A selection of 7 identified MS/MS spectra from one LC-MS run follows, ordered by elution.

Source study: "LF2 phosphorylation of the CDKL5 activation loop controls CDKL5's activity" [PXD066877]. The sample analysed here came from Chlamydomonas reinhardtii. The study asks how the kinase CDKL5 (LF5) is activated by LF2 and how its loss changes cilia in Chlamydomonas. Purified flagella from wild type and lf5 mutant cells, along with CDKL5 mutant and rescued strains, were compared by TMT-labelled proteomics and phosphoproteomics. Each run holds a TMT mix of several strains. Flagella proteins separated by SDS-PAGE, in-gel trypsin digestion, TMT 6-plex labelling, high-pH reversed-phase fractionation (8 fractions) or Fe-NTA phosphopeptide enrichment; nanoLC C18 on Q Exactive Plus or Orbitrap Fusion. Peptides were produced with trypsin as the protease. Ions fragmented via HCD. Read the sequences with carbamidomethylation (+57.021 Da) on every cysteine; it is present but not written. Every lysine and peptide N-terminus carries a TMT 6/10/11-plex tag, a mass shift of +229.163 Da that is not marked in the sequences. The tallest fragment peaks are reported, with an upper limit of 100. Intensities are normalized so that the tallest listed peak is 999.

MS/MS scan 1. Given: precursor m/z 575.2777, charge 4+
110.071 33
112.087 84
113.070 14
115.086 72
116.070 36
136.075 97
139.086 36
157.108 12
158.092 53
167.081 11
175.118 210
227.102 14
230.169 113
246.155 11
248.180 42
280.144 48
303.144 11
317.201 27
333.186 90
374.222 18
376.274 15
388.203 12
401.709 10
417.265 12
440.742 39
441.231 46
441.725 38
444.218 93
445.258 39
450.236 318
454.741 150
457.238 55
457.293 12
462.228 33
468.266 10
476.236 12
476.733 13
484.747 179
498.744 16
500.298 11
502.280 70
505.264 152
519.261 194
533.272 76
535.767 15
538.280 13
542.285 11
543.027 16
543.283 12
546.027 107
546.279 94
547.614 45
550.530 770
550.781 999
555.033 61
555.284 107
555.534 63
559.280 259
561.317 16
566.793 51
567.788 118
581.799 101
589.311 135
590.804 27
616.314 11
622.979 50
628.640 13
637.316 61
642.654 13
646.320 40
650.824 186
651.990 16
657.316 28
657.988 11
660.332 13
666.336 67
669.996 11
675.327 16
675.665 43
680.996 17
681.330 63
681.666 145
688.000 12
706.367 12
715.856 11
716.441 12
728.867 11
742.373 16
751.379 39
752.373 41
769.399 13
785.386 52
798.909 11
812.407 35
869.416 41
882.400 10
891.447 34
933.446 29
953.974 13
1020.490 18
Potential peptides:
1. SGAGSYREPPS(ph)PSRPESAR with an M+1 precursor (99%)
Theoretical neutral mass: 2296.0800 Da
Matched intensity: 70%
Organism: Chlamydomonas reinhardtii
Peak identities:
  112.09 imm R-NH3
  136.08 imm Y
  157.11 y1-H2O
  158.09 y1-NH3
  175.12 y1
  227.10 int(EP)
  230.17 intact tag
  246.16 y2
  280.14 y5++
  317.20 b1
  333.19 y3
  374.22 b2
  401.71 y7++
  417.27 a3
  441.23 y8-H2O++
  441.73 y8-NH3++
  444.22 y4-H2O
  445.26 b3
  450.24 y8++
  454.74 b7++
  462.23 y4
  484.75 y9-H3PO4++
  502.28 b4
  519.26 b8++
  533.27 y10-H3PO4++
  550.53 p-H3PO4++++
  550.78 p-H3PO4++++ isotope
  559.28 y5
  561.32 a5
  567.79 b9++
  581.80 y11-H3PO4++
  589.31 b5
  616.31 b10++
  646.32 y12-H3PO4++
  650.82 b11-H3PO4++
  752.37 b6
  785.39 y7-NH3
  891.45 b7-NH3
  1020.49 b8-NH3

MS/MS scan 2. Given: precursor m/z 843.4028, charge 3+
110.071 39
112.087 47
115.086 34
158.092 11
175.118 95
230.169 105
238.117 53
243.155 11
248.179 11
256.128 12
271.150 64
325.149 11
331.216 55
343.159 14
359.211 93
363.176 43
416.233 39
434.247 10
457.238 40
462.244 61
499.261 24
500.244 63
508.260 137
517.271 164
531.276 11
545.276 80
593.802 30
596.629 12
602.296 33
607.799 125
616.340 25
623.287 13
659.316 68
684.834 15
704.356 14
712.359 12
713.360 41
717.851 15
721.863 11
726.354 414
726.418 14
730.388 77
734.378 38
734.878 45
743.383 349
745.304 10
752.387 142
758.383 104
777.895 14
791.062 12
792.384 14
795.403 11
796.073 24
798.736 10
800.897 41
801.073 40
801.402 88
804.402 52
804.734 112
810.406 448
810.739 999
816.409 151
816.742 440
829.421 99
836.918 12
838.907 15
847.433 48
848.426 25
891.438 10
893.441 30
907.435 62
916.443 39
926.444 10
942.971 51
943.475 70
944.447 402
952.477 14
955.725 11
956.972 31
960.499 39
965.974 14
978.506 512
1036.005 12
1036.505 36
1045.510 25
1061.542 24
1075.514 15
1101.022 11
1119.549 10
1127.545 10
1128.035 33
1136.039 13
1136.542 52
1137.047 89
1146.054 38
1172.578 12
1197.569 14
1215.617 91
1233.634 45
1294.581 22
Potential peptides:
1. EGEGGVADGGRPGT(ph)PAGHVPSASR with an M+1 precursor (99%)
Theoretical neutral mass: 2526.1815 Da
Matched intensity: 52%
Organism: Chlamydomonas reinhardtii
Peak identities:
  110.07 imm H
  112.09 imm R-NH3
  158.09 y1-NH3
  175.12 y1
  230.17 intact tag
  238.12 int(PSA-H2O)
  256.13 int(PSA)
  271.15 int(GGR)
  331.22 a1
  343.16 int(EGGV)
  359.21 b1
  363.18 int(PAGH)
  416.23 b2
  462.24 int(PAGHV)
  499.26 y5-H2O
  500.24 y5-NH3
  517.27 y5
  531.28 y11-H3PO4++
  545.28 b3
  602.30 b4
  607.80 b11++
  616.34 y6
  659.32 b5
  684.83 b13++
  726.35 b14-H3PO4++
  730.39 a6
  743.38 y16-H3PO4++
  758.38 b6
  800.90 y17-H3PO4++
  801.40 y17-H3PO4++ isotope
  829.42 b7
  838.91 b17-H3PO4++
  907.44 b18-H3PO4++
  926.44 b8-H2O
  942.97 y21-H3PO4++
  943.48 y21-H3PO4++ isotope
  944.45 b8
  956.97 b19-H3PO4++
  960.50 y10-H2O
  978.51 y10
  1036.01 y23-H3PO4++
  1036.51 y23-H3PO4++ isotope
  1061.54 y11-H3PO4
  1197.57 b11-NH3
  1215.62 y13-H3PO4

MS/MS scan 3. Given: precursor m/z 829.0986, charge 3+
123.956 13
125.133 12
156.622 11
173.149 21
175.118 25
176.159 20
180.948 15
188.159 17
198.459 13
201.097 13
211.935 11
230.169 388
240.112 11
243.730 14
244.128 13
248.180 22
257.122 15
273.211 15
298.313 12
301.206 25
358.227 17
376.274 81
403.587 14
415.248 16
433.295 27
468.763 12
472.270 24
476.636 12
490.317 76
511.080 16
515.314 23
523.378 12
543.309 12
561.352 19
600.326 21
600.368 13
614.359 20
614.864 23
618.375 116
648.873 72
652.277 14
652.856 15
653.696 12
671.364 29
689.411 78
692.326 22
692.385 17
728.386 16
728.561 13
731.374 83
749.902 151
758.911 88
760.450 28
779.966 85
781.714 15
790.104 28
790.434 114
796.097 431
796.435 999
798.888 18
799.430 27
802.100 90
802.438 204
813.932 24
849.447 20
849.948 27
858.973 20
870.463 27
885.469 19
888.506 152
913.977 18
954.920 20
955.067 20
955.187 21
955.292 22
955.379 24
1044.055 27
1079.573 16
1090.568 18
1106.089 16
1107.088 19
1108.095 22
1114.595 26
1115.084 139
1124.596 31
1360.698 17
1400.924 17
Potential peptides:
1. AGGGAGAGAAKS(ph)SDGAAAGAGGK with an M+1 precursor (98%)
Theoretical neutral mass: 2483.2738 Da
Matched intensity: 66%
Peak identities:
  230.17 intact tag
  257.12 int(GAGA)
  273.21 a1
  301.21 b1
  358.23 b2
  376.27 y1
  415.25 b3
  433.30 y2
  472.27 b4
  490.32 y3
  515.31 a5
  543.31 b5
  561.35 y4
  600.33 b6
  614.36 b11++
  614.86 b11++ isotope
  618.38 y5
  648.87 b12-H3PO4++
  671.36 b7
  689.41 y6
  692.39 b13-H3PO4++
  728.39 b8
  749.90 b14-H3PO4++
  760.45 y7
  796.10 p-H3PO4+++
  796.44 p-H3PO4+++ isotope
  798.89 b14++
  799.43 b9
  813.93 b16-H3PO4++
  849.45 b17-H3PO4++
  849.95 b17-H3PO4++ isotope
  870.46 b10
  888.51 y9
  1090.57 y11

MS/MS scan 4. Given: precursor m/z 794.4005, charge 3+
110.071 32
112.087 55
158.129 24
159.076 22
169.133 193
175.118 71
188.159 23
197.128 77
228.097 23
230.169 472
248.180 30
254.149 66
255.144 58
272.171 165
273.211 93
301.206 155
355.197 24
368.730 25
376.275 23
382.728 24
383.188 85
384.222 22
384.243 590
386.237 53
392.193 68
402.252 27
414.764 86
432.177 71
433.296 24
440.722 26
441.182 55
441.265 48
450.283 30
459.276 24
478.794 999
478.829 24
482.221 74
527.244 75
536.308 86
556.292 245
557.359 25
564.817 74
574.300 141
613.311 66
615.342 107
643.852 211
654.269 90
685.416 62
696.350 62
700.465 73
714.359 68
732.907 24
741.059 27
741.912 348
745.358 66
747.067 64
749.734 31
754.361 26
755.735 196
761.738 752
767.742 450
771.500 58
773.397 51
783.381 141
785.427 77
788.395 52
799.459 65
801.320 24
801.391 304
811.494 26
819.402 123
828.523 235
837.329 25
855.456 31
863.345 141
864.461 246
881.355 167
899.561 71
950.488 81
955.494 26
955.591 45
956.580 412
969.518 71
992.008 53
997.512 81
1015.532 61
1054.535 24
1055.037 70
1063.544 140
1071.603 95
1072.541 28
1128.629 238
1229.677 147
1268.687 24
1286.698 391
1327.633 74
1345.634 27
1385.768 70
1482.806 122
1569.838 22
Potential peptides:
1. AT(ph)GDGTSPVGTGDGAGAAKPR (99%)
Theoretical neutral mass: 2380.1790 Da
Matched intensity: 75%
Organism: Chlamydomonas reinhardtii
Peak identities:
  112.09 imm R-NH3
  159.08 int(GT)
  169.13 int(PV-CO)
  175.12 y1
  197.13 int(PV)
  230.17 intact tag
  254.15 int(PVG)
  255.14 y2-NH3
  272.17 y2
  273.21 a1
  301.21 b1
  355.20 int(PVGT)
  384.24 b2-H3PO4
  414.76 y6++
  441.27 b3-H3PO4
  450.28 y7++
  478.79 y8++
  482.22 b2
  527.24 int(PVGTGD)
  536.31 y9++
  556.29 b4-H3PO4
  557.36 int(GAAK)
  564.82 y10++
  613.31 b5-H3PO4
  615.34 y11++
  643.85 y12++
  654.27 b4
  700.47 y4
  714.36 b6-H3PO4
  732.91 y14-H2O++
  741.91 y14++
  761.74 p-H3PO4+++
  771.50 y5
  785.43 y15++
  788.40 p-H2O+++
  801.39 b7-H3PO4
  811.49 y6-NH3
  828.52 y6
  855.46 y17-H2O++
  864.46 y17++
  881.36 b7-H2O
  899.56 y7
  950.49 y19++
  956.58 y8
  992.01 y20-H3PO4++
  997.51 b9-H3PO4
  1054.54 b10-H3PO4
  1071.60 y9
  1128.63 y10
  1229.68 y11
  1268.69 y12-H2O
  1286.70 y12
  1327.63 b13-H3PO4
  1385.77 y13
  1482.81 y14
  1569.84 y15

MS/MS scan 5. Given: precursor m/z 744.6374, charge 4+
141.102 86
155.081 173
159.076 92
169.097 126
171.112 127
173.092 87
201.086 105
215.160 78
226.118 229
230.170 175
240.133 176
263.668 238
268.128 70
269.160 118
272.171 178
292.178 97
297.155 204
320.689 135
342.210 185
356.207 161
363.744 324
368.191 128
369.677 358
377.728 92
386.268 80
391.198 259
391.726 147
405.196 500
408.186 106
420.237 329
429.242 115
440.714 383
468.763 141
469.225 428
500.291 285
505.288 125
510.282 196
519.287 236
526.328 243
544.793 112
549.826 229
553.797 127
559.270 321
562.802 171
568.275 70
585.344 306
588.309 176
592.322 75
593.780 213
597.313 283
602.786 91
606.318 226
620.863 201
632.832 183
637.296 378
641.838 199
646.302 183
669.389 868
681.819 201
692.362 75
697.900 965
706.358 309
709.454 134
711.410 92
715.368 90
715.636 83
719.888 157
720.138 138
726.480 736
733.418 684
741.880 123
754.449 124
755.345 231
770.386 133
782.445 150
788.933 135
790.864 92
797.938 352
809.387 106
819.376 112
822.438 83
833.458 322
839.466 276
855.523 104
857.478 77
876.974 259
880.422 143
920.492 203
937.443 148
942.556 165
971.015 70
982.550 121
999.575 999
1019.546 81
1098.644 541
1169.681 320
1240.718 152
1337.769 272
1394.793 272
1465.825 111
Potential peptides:
1. RAS(ph)GGAAGPTSSAEAGPAAVGSEPKPR with an M+1 precursor (99%)
Theoretical neutral mass: 2973.5075 Da
Matched intensity: 84%
Organism: Chlamydomonas reinhardtii
Peak identities:
  141.10 int(PA-CO)
  155.08 int(GP)
  159.08 int(SA)
  169.10 int(PA)
  171.11 int(AV)
  173.09 int(AE-CO)
  201.09 int(AE)
  226.12 int(AGP)
  230.17 intact tag
  240.13 int(PAA)
  263.67 b3-H3PO4++
  272.17 y2
  292.18 b4-H3PO4++
  297.16 int(AAGP)
  320.69 b5-H3PO4++
  356.21 b6-H3PO4++
  363.74 y4++
  369.68 b5++
  386.27 b1
  391.73 b7-H3PO4++
  405.20 b6++
  420.24 b8-H3PO4++
  440.71 b7++
  468.76 b9-H3PO4++
  469.23 b8++
  500.29 y7++
  519.29 b10-H3PO4++
  526.33 b3-H3PO4
  549.83 y8++
  559.27 b10-H2O++
  562.80 b11-H3PO4++
  568.28 b10++
  585.34 y9++
  602.79 b11-H2O++
  606.32 b12-H3PO4++
  620.86 y10++
  641.84 b13-H3PO4++
  646.30 b12-H2O++
  669.39 y11++
  681.82 b13-H2O++
  697.90 y12++
  706.36 b14-H3PO4++
  709.45 y4-NH3
  711.41 b6-H3PO4
  719.89 p-H3PO4++++
  720.14 p-H3PO4++++ isotope
  726.48 y4
  733.42 y13++
  741.88 b15-H3PO4++
  755.35 b14++
  770.39 b16-H3PO4++
  782.45 b7-H3PO4
  788.93 y14-H2O++
  790.86 b15++
  797.94 y14++
  809.39 b6
  819.38 b16++
  833.46 y15++
  839.47 b8-H3PO4
  855.52 y5
  876.97 y16++
  880.42 b7
  920.49 y17++
  937.44 b8
  942.56 y6
  971.02 y18++
  982.55 y7-NH3
  999.58 y7
  1019.55 y19++
  1098.64 y8
  1169.68 y9
  1240.72 y10
  1337.77 y11
  1394.79 y12
  1465.83 y13

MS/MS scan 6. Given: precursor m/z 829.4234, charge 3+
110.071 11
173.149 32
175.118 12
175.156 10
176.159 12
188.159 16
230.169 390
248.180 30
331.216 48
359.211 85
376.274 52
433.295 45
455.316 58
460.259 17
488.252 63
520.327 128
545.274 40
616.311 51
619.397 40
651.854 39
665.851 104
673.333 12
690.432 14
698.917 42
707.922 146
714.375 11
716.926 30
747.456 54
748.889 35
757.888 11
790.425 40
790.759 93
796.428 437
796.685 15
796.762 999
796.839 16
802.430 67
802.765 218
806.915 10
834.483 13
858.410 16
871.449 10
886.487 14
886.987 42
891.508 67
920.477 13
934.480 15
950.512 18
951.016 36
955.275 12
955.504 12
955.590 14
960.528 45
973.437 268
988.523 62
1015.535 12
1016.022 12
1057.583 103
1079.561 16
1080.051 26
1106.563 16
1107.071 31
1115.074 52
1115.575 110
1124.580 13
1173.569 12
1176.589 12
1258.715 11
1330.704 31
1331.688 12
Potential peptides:
1. EEGAGGGADKPS(ph)GSGAVSGK with an M+1 precursor (99%)
Theoretical neutral mass: 2484.2466 Da
Matched intensity: 75%
Peak identities:
  230.17 intact tag
  331.22 a1
  359.21 b1
  376.27 y1
  433.30 y2
  455.32 int(KP)
  460.26 a2
  488.25 b2
  520.33 y3
  545.27 b3
  616.31 b4
  619.40 y4
  665.85 b10++
  673.33 b5
  690.43 y5
  707.92 y11-H3PO4++
  714.38 b11++
  747.46 y6
  748.89 b12-H3PO4++
  796.43 p-H3PO4+++
  796.76 p-H3PO4+++ isotope
  834.48 y7
  858.41 b8
  886.49 y16-H3PO4++
  886.99 y16-H3PO4++ isotope
  891.51 y8
  934.48 b17-H3PO4++
  950.51 y18-H3PO4++
  951.02 y18-H3PO4++ isotope
  960.53 y9-H3PO4
  973.44 b9
  1057.58 y10-H3PO4
  1330.70 b10

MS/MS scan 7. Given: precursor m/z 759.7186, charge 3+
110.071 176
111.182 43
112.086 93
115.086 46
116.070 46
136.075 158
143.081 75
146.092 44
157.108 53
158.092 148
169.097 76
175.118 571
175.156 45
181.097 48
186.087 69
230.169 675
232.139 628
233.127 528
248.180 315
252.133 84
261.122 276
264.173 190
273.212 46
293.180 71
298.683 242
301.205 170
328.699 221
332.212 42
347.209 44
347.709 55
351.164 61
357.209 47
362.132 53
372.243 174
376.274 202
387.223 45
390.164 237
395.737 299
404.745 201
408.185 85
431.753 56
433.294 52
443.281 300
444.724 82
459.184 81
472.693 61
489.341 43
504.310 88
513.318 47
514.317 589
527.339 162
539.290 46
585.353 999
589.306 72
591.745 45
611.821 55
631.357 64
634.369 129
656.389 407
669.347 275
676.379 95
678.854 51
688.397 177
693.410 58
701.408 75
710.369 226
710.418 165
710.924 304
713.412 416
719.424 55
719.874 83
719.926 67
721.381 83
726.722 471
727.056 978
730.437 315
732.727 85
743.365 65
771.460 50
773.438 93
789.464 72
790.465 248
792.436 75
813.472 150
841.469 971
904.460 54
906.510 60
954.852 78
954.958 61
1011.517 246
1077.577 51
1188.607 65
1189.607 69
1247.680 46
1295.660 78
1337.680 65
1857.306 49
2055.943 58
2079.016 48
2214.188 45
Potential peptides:
1. AAAAAAGQPYESAPPS(ph)PVRR with an M+1 precursor (99%)
Theoretical neutral mass: 2275.1313 Da
Matched intensity: 62%
Organism: Chlamydomonas reinhardtii
Peak identities:
  112.09 imm R-NH3
  115.09 int(AA-CO)
  136.08 imm Y
  143.08 int(AA)
  157.11 y1-H2O
  158.09 y1-NH3
  169.10 int(AP)
  175.12 y1
  186.09 int(GQ)
  230.17 intact tag
  233.13 int(PY-CO)
  261.12 int(PY)
  264.17 y4++
  273.21 a1
  298.68 y5-H3PO4++
  301.21 b1
  347.21 y6-H3PO4++
  347.71 y6-H3PO4++ isotope
  372.24 b2
  390.16 int(PYE)
  395.74 y7-H3PO4++
  443.28 b3
  444.72 y7++
  514.32 b4
  527.34 y4
  539.29 y10-H3PO4++
  585.35 b5
  656.39 b6
  669.35 y12-H3PO4++
  693.41 y6-H3PO4
  713.41 b7
  726.72 p-H3PO4+++
  727.06 p-H3PO4+++ isotope
  790.47 y7-H3PO4
  813.47 a8
  841.47 b8
  1077.58 y10-H3PO4
  1337.68 y12-H3PO4